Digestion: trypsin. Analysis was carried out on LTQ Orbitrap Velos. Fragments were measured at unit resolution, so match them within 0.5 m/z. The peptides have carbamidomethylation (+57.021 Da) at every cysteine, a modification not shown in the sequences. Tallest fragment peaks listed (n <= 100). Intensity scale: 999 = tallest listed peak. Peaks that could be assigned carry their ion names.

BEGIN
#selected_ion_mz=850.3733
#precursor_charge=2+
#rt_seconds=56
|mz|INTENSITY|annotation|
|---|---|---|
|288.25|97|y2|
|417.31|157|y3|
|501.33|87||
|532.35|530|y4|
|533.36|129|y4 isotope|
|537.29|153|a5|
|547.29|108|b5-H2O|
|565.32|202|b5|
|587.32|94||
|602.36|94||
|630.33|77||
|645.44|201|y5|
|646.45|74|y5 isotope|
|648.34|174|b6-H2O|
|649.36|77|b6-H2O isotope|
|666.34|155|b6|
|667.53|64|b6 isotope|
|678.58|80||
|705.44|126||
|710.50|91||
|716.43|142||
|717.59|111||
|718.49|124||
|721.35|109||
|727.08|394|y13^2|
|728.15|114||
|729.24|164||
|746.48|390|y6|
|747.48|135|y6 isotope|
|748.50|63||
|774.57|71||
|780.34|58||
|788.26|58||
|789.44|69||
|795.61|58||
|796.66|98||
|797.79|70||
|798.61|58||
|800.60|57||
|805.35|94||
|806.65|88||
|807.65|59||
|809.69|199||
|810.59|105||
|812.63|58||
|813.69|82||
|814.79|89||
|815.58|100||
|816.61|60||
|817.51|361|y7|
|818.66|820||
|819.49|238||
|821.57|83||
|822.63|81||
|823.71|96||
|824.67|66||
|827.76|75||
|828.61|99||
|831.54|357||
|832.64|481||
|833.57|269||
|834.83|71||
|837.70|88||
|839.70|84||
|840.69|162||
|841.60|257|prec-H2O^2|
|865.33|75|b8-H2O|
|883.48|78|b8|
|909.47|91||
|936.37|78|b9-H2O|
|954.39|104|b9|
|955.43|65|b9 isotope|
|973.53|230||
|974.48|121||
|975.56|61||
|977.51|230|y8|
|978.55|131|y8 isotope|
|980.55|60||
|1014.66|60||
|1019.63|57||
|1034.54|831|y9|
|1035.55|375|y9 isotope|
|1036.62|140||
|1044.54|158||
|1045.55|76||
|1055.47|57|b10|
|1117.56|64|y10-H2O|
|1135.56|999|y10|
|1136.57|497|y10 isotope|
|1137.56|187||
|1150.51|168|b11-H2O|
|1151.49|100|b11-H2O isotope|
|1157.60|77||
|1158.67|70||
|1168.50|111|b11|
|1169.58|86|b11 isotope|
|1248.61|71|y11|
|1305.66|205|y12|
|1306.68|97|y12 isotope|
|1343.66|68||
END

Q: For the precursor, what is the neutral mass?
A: First m/z − 1.00728, then × 2: 1698.732 Da.

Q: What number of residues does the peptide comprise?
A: It has 15 residues.

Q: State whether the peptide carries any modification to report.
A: Yes, report oxidation on M3.

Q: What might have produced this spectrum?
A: SCM(+15.99)GLTGCATIDELR
Conf.: firm, 99%
Alternatives: -

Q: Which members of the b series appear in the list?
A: b5, b6, b8, b9, b10 and b11.